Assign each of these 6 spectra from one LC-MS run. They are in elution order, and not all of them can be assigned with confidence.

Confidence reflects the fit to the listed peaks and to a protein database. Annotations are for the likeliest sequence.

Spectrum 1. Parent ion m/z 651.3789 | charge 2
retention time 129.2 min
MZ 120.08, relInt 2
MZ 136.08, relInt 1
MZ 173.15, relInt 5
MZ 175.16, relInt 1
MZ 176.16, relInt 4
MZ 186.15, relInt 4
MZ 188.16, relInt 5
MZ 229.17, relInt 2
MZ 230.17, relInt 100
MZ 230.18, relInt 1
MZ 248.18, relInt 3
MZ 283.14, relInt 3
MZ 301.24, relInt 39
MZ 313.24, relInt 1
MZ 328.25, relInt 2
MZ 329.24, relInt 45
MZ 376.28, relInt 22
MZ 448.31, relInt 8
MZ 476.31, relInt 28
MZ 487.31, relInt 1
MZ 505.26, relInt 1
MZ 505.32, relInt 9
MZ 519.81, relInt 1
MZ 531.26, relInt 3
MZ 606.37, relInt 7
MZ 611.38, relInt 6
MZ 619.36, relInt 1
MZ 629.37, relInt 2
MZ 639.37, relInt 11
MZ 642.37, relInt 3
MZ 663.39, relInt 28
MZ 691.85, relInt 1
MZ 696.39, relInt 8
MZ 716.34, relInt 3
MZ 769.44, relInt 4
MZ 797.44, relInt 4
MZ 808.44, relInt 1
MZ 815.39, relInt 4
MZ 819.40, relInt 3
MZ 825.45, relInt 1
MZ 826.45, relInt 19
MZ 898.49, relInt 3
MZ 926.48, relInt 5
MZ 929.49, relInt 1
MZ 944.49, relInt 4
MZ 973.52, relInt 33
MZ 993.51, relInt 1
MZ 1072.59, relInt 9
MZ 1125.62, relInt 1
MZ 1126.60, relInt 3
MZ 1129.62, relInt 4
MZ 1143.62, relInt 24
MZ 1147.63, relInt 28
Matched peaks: 120.08 is F immonium, 136.08 is Y immonium, 230.17 is whole tag, 301.24 is a(1), 329.24 is b(1), 376.28 is y(1), 448.31 is a(2), 476.31 is b(2), 487.31 is y(2)-H2O, 505.32 is y(2), 606.37 is y(3), 611.38 is a(3), 639.37 is b(3), 642.37 is prec-H2O++, 663.39 is y(4), 696.39 is b(4), 769.44 is a(5), 797.44 is b(5), 808.44 is y(5)-H2O, 826.45 is y(5), 898.49 is a(6), 926.48 is b(6), 973.52 is y(6)
Peptide call: (+229.16)-VFYGTEK(+229.16)
Certainty: 99%
Calculated mass: 1300.7433 Da | Backbone bonds with an ion: 6 of 6 | Protein's organism: Homo sapiens | Precursor neutral mass: 1300.743 Da | Residues the ladder does not order: none

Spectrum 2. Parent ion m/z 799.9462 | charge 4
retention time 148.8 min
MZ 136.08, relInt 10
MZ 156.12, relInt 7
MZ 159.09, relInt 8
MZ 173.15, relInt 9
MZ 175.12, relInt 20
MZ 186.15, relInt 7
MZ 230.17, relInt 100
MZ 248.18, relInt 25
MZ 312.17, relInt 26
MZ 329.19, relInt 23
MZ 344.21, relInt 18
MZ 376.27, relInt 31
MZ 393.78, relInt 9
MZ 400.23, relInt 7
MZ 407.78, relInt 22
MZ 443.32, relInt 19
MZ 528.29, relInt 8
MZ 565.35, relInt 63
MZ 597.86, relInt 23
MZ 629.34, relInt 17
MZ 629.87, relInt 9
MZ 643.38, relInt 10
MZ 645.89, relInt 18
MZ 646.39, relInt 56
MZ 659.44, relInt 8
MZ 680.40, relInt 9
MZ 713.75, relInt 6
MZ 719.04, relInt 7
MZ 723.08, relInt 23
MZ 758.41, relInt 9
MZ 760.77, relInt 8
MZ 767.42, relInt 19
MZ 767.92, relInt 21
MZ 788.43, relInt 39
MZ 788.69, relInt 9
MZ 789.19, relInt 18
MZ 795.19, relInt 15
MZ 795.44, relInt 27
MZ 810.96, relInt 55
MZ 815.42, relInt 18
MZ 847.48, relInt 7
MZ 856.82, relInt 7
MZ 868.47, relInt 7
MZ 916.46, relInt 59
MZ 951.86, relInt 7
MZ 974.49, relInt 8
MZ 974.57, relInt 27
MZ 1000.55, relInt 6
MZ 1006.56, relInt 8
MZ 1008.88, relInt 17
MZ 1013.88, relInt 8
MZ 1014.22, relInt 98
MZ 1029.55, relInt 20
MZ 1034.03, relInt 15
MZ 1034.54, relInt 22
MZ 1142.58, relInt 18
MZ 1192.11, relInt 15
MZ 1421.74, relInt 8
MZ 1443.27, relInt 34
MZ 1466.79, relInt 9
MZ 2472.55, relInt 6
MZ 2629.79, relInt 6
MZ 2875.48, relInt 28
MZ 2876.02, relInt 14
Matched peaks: 159.09 is W immonium, 175.12 is y(1), 230.17 is whole tag, 312.17 is y(3)-NH3, 329.19 is y(3), 344.21 is b(1), 400.23 is y(4), 407.78 is b(3)++, 528.29 is y(5), 565.35 is b(6)++, 629.34 is y(6), 629.87 is b(7)++, 680.40 is b(8)++, 723.08 is b(13)+++, 760.77 is b(14)+++, 788.43 is b(10)++, 795.19 is prec-H2O++++, 795.44 is prec-NH3++++, 810.96 is y(12)++, 815.42 is y(7), 868.47 is y(13)++, 916.46 is y(8), 1029.55 is y(9), 1034.03 is y(16)++, 1034.54 is y(16)++ iso1
Peptide call: (+229.16)-NLK(+229.16)VTDETTDSFK(+229.16)ITWTQAPGR picked at isotope +1
Certainty: 99%
Calculated mass: 3194.7544 Da | Backbone bonds with an ion: 15 of 21 | Protein's organism: Homo sapiens | Precursor neutral mass: 3195.756 Da (M+1 peak) | Residues the ladder does not order: L2-K3, V4-D6, S11-K13, P20-G21

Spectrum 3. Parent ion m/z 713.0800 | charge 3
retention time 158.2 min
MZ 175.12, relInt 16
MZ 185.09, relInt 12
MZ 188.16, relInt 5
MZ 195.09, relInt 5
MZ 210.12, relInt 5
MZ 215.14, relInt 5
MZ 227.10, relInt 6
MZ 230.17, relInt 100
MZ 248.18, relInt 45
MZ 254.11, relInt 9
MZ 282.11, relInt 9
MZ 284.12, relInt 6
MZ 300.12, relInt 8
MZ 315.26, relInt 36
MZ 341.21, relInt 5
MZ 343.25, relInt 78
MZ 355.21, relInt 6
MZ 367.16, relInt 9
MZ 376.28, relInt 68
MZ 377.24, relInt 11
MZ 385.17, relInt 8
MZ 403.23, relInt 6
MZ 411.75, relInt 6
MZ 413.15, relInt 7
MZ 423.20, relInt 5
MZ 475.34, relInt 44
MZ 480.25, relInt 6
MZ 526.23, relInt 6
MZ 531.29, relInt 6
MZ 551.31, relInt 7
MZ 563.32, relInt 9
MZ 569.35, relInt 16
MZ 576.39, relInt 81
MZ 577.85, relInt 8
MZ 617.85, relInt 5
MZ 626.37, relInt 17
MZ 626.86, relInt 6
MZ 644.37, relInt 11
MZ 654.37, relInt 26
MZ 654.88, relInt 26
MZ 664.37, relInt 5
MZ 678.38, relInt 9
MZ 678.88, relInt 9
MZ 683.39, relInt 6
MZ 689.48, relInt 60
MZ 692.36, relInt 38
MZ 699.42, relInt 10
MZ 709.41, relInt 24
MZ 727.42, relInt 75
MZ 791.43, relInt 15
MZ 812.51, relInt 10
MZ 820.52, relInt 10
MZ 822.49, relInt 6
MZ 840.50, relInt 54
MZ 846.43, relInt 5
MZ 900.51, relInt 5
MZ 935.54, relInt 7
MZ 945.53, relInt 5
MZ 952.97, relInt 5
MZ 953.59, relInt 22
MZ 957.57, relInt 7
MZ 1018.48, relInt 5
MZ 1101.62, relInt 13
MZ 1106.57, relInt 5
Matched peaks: 215.14 is int TI, 227.10 is int PE, 230.17 is whole tag, 284.12 is int PEG, 315.26 is a(1), 343.25 is b(1), 376.28 is y(1), 385.17 is int PEGT, 475.34 is y(2), 569.35 is b(3), 576.39 is y(3), 626.37 is b(4), 689.48 is y(4), 699.42 is a(5), 709.41 is b(5)-H2O, 727.42 is b(5), 812.51 is a(6), 820.52 is y(5), 822.49 is b(6)-H2O, 840.50 is b(6), 935.54 is y(6), 953.59 is b(7)
Peptide call: (+229.16)-IPEGTILTM(+15.99)DMLTVK(+229.16) picked at isotope +1
Certainty: 90%
Calculated mass: 2135.1987 Da | Backbone bonds with an ion: 12 of 14 | Protein's organism: Homo sapiens | Precursor neutral mass: 2136.218 Da (M+1 peak) | Residues the ladder does not order: P2-E3, T8-M9

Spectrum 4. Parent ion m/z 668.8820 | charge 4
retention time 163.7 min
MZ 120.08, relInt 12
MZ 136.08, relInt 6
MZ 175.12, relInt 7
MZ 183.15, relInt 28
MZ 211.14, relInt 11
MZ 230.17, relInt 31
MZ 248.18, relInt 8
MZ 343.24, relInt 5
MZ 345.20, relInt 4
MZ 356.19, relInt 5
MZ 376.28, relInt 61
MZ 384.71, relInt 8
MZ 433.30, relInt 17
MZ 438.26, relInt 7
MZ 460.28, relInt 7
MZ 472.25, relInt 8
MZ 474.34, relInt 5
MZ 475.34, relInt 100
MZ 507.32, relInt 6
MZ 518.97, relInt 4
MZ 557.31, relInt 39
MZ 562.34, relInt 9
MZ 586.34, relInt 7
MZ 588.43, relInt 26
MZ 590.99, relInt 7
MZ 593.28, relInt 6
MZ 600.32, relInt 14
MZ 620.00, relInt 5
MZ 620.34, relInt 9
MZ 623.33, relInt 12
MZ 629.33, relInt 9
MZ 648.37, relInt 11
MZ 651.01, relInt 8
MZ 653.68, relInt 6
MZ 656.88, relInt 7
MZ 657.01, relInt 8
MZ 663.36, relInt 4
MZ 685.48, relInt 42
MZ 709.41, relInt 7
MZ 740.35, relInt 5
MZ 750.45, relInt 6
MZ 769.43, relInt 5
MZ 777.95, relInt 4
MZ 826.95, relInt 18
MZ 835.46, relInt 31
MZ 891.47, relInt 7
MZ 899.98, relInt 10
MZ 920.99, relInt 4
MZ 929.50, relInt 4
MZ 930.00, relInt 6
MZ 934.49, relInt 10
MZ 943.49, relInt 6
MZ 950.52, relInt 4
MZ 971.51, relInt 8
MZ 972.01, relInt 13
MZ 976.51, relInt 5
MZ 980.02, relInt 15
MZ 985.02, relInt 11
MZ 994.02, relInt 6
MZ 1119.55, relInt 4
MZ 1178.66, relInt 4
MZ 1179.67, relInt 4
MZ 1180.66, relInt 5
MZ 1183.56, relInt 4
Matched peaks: 183.15 is int PI-CO, 211.14 is int PI, 230.17 is whole tag, 343.24 is y(4)++, 345.20 is b(1), 376.28 is y(1), 438.26 is b(9)+++, 475.34 is y(2), 518.97 is b(11)+++, 557.31 is b(12)+++, 588.43 is y(3), 600.32 is b(13)+++, 629.33 is b(14)+++, 648.37 is b(9)-NH3++, 656.88 is b(9)++, 685.48 is y(4), 769.43 is b(11)-NH3++, 777.95 is b(11)++, 826.95 is b(12)-NH3++, 835.46 is b(12)++, 891.47 is b(13)-NH3++, 899.98 is b(13)++, 934.49 is b(14)-H2O++, 943.49 is b(14)++, 985.02 is b(15)-H2O++, 994.02 is b(15)++
Peptide call: (+229.16)-DRLSQVLRDLEDESTPIVK(+229.16) picked at isotope +1
Certainty: 99%
Calculated mass: 2670.4958 Da | Backbone bonds with an ion: 10 of 18 | Protein's organism: Homo sapiens | Precursor neutral mass: 2671.499 Da (M+1 peak) | Residues the ladder does not order: R2-D9, L10-E11

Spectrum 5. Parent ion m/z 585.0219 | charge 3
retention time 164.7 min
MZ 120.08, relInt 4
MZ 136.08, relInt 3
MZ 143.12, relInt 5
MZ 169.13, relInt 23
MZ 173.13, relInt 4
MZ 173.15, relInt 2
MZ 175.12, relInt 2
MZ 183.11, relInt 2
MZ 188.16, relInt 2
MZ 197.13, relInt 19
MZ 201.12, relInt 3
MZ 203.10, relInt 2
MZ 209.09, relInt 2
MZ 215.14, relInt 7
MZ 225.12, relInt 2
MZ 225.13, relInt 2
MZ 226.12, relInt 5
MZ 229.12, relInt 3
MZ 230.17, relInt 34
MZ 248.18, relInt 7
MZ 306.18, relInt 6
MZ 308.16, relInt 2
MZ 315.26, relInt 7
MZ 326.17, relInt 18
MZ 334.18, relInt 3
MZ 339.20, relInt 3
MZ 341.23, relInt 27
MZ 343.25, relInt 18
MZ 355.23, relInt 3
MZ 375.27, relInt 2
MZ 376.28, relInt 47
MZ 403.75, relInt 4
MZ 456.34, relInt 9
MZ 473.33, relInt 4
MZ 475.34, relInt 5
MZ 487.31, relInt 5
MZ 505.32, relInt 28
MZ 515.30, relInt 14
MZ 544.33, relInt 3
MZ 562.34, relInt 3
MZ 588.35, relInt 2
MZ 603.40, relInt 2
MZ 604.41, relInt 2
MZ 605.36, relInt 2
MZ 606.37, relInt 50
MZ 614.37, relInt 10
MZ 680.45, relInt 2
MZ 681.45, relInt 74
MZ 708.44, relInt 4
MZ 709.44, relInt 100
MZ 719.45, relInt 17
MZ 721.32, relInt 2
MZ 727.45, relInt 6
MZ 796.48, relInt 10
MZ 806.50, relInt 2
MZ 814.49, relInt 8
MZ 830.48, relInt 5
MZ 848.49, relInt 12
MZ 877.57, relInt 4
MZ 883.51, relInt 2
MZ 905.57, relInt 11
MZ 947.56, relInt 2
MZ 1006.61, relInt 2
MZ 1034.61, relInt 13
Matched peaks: 169.13 is int VP-CO, 197.13 is int VP, 201.12 is int VE-CO, 215.14 is int IT, 229.12 is int VE, 230.17 is whole tag, 308.16 is int PVE-H2O, 315.26 is a(1), 326.17 is int PVE, 343.25 is b(1), 376.28 is y(1), 456.34 is b(2), 487.31 is y(2)-H2O, 505.32 is y(2), 588.35 is y(3)-H2O, 606.37 is y(3), 681.45 is a(5), 709.44 is b(5), 719.45 is y(4), 806.50 is b(6), 830.48 is y(5)-H2O, 848.49 is y(5), 877.57 is a(7), 905.57 is b(7), 947.56 is y(6), 1006.61 is a(8), 1034.61 is b(8)
Peptide call: (+229.16)-IID(-18.01)GVPVEITEK(+229.16)
Certainty: 85%
Close rivals: something unlisted 15%
Calculated mass: 1752.0439 Da | Backbone bonds with an ion: 9 of 11 | Protein's organism: Homo sapiens | Precursor neutral mass: 1752.044 Da | Residues the ladder does not order: D3-V5

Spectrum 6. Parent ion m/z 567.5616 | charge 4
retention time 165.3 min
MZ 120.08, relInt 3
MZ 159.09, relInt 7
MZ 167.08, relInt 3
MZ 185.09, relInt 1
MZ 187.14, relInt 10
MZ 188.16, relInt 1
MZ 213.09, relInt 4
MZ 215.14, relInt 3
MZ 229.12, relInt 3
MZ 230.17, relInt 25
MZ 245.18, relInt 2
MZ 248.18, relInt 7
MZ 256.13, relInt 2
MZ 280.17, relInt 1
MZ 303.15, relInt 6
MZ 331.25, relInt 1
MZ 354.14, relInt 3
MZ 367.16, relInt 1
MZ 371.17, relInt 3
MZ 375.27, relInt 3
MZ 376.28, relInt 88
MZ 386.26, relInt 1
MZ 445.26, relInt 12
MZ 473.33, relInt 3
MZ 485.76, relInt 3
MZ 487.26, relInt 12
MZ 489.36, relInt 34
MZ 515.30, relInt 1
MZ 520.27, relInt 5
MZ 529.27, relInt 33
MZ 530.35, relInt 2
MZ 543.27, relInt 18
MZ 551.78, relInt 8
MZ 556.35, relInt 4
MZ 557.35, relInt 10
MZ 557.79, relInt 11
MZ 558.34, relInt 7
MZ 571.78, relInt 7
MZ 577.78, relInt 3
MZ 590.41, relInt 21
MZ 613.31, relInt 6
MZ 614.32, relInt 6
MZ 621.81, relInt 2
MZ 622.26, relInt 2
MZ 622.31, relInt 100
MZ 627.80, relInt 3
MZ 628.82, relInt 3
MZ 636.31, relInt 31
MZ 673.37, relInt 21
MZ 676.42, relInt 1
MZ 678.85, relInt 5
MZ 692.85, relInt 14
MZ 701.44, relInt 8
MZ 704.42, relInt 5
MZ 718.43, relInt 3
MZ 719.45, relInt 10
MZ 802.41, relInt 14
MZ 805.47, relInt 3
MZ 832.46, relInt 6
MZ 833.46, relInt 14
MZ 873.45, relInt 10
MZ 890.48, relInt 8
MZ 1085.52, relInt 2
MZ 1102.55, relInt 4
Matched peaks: 159.09 is W immonium, 230.17 is whole tag, 245.18 is y(2)++, 376.28 is y(1), 445.26 is b(3), 489.36 is y(2), 530.35 is a(4), 558.34 is b(4), 590.41 is y(3), 673.37 is b(5), 701.44 is y(4)-H2O, 719.45 is y(4), 802.41 is b(6), 873.45 is b(7)
Peptide call: (+229.16)-GTGLDEAM(+15.99)EWLVETLK(+229.16) picked at isotope +1
Certainty: 80%
Close rivals: (+229.16)-GTGLDEAMEW(+15.99)LVETLK(+229.16) picked at isotope +1 5%
Positional isomers that this scan does not fully resolve.
Protein's organism: Homo sapiens | Precursor neutral mass: 2266.217 Da (M+1 peak)

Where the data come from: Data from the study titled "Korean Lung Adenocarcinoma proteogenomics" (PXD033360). Source organism: Homo sapiens. Experimental condition: material: lung tissue; clinical group: never-smoker lung adenocarcinoma without EGFR or ALK alteration; extract: tryptic peptides, high-pH reversed-phase fraction, global proteome; fraction: 15. Digested with trypsin. Acquired on Q Exactive with HCD.